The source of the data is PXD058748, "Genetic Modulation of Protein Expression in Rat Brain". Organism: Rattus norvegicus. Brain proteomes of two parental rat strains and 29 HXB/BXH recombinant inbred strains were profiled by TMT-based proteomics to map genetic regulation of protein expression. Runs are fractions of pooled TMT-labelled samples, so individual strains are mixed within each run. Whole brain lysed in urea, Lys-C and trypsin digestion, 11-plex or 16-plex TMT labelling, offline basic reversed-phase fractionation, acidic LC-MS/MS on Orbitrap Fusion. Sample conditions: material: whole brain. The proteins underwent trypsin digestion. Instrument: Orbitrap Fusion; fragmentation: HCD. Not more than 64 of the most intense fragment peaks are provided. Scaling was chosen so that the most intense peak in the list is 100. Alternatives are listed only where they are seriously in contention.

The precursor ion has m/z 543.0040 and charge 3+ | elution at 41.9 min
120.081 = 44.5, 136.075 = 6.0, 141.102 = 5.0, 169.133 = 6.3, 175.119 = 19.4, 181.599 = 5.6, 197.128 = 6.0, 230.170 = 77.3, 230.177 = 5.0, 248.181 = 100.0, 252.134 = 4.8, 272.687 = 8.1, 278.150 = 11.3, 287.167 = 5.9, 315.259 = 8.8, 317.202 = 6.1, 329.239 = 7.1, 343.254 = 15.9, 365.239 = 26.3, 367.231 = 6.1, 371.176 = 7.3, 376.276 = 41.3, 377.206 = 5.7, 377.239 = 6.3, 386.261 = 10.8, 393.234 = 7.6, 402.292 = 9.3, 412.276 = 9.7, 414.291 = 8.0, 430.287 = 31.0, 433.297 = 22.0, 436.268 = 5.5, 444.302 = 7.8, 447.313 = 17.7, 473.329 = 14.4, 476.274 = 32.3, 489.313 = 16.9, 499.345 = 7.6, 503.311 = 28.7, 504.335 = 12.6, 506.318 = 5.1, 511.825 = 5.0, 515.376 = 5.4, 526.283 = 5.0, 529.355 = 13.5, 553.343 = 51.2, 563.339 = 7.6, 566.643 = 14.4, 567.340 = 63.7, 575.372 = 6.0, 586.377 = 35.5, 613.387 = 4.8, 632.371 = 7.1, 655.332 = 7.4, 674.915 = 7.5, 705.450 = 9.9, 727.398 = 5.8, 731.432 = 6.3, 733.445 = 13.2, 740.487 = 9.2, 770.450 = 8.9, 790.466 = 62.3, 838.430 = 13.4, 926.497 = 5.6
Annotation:
y1+ +K(tmt)	376.28
y2+ +A	447.31
y3++ +P	272.69
y5+ +PV	740.49
b1+ +(tmt)-S	317.20
b2+ +L	430.29
b3+ +V	529.36
b4+ +G	586.38
b5+ +F	733.45
b6+ +G	790.47
b2-H2O+	412.28
a2+	402.29
a5+	705.45
int GPP	252.13
immonium F	120.08
cleaved tag	230.17
Top candidate: (tmt)-SLVGFGPPVPAK(tmt)
Match probability: 99%
Other candidates: nothing close
Theoretical neutral mass: 1625.9911 Da
Precursor error: -0.5 ppm
Observed mass: 1625.990 Da
Order not shown by the fragments: P8-V9